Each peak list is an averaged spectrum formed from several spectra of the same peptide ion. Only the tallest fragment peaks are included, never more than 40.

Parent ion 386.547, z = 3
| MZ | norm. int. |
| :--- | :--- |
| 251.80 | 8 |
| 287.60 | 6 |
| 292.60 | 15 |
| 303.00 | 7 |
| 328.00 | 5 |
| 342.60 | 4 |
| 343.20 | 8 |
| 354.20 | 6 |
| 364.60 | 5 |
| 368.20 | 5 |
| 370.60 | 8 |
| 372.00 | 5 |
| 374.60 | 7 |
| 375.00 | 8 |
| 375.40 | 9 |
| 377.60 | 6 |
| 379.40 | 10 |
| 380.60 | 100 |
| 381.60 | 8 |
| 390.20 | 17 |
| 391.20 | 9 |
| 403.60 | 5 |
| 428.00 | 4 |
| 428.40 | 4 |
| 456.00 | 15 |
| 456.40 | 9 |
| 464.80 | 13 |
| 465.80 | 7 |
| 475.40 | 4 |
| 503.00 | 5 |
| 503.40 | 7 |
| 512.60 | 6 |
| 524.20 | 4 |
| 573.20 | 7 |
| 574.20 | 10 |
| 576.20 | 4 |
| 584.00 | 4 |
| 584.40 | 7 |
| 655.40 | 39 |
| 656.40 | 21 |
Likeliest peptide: NDLIQALSQR
Confidence: 99%
Competing matches: none
Modified residues: none; Elemental formula: C48H84N16O17; Bond coverage: 5 of 9
Explained peaks: 292.60 b(5)++, 343.20 b(3), 380.60 precursor-H2O+++, 390.20 y(3), 456.00 y(8)-H2O++ or b(4), 464.80 y(8)++, 503.40 y(4), 574.20 y(5), 584.40 b(5), 655.40 b(6), 656.40 b(6) isotope

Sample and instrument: Origin (species): Danio rerio. Fragmentation method: CID. Fragment masses are of low resolution, good to about 0.5 m/z.